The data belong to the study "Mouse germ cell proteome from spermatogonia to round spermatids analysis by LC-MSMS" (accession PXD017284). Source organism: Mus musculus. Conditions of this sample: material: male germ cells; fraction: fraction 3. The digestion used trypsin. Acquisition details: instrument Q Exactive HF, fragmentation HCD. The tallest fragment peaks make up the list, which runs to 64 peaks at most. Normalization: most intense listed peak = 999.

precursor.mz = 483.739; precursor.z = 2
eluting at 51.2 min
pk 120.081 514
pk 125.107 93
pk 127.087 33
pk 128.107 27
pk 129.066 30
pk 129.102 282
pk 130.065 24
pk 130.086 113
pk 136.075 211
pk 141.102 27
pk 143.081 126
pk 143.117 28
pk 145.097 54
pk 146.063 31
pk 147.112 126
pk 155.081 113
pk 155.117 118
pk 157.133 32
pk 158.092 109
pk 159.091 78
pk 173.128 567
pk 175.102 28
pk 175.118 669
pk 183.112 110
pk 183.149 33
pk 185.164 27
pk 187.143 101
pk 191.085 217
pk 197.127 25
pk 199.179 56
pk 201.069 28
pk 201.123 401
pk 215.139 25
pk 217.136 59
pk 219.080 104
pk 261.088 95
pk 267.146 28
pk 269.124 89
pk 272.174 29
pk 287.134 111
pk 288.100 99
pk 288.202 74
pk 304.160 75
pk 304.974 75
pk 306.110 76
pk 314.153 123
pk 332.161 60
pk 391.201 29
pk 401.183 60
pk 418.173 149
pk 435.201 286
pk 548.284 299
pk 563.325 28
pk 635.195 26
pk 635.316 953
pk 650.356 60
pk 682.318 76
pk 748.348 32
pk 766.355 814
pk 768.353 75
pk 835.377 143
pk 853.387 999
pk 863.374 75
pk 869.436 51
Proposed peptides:
1) LSMSLMER: near certain
Molecular formula: C39H71N11O13S2
Share of listed intensity explained: 68%
Protein: Nucleoporin NUP188 (Nup188, Q6ZQH8)
Species: Mus musculus
Precursor neutral mass: 965.463 Da
Residues the ladder does not order: none
Peak annotations:
pk 120.081 514 (unassigned)
pk 125.107 93 (unassigned)
pk 127.087 33 (unassigned)
pk 128.107 27 (unassigned)
pk 129.066 30 (unassigned)
pk 129.102 282 (unassigned)
pk 130.065 24 (unassigned)
pk 130.086 113 (unassigned)
pk 136.075 211 (unassigned)
pk 141.102 27 (unassigned)
pk 143.081 126 (unassigned)
pk 143.117 28 (unassigned)
pk 145.097 54 (unassigned)
pk 146.063 31 (unassigned)
pk 147.112 126 (unassigned)
pk 155.081 113 (unassigned)
pk 155.117 118 (unassigned)
pk 157.133 32 (unassigned)
pk 158.092 109 (y1-NH3)
pk 159.091 78 (unassigned)
pk 173.128 567 (a2)
pk 175.102 28 (unassigned)
pk 175.118 669 (y1)
pk 183.112 110 (b2-H2O)
pk 183.149 33 (unassigned)
pk 185.164 27 (unassigned)
pk 187.143 101 (unassigned)
pk 191.085 217 (SM-CO internal)
pk 197.127 25 (unassigned)
pk 199.179 56 (unassigned)
pk 201.069 28 (SM-H2O internal)
pk 201.123 401 (b2)
pk 215.139 25 (unassigned)
pk 217.136 59 (unassigned)
pk 219.080 104 (SM internal)
pk 261.088 95 (ME internal)
pk 267.146 28 (unassigned)
pk 269.124 89 (unassigned)
pk 272.174 29 (unassigned)
pk 287.134 111 (y2-NH3)
pk 288.100 99 (SMS-H2O internal)
pk 288.202 74 (unassigned)
pk 304.160 75 (y2)
pk 304.974 75 (unassigned)
pk 306.110 76 (SMS internal)
pk 314.153 123 (b3-H2O)
pk 332.161 60 (b3)
pk 391.201 29 (unassigned)
pk 401.183 60 (b4-H2O)
pk 418.173 149 (y3-NH3)
pk 435.201 286 (y3)
pk 548.284 299 (y4)
pk 563.325 28 (unassigned)
pk 635.195 26 (unassigned)
pk 635.316 953 (y5)
pk 650.356 60 (unassigned)
pk 682.318 76 (unassigned)
pk 748.348 32 (y6-H2O)
pk 766.355 814 (y6)
pk 768.353 75 (unassigned)
pk 835.377 143 (y7-H2O)
pk 853.387 999 (y7)
pk 863.374 75 (unassigned)
pk 869.436 51 (unassigned)